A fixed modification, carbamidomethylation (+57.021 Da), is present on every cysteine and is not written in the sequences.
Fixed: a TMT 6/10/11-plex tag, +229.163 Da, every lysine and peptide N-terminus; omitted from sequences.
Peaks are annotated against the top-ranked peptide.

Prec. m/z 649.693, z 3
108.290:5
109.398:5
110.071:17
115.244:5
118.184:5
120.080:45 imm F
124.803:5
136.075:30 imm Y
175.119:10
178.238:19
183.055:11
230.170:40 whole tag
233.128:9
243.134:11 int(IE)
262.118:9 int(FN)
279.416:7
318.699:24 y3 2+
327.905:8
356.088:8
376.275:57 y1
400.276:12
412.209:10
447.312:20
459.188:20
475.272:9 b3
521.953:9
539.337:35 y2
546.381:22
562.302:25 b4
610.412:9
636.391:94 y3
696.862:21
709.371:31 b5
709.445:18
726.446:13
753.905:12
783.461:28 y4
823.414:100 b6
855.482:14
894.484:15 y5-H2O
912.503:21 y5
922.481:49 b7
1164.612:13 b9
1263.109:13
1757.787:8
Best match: SSASFNVIEFPYK - very high, 99%
Modified residues: only the fixed ones; Molecular formula: C86[13C]8H141N17[15N]2O25

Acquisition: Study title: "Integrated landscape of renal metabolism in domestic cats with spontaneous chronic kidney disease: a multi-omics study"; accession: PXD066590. Organism(s): Felis catus. The sample: material: kidney cortex. The enzyme used for digestion was trypsin. Data were collected on Orbitrap Fusion Lumos.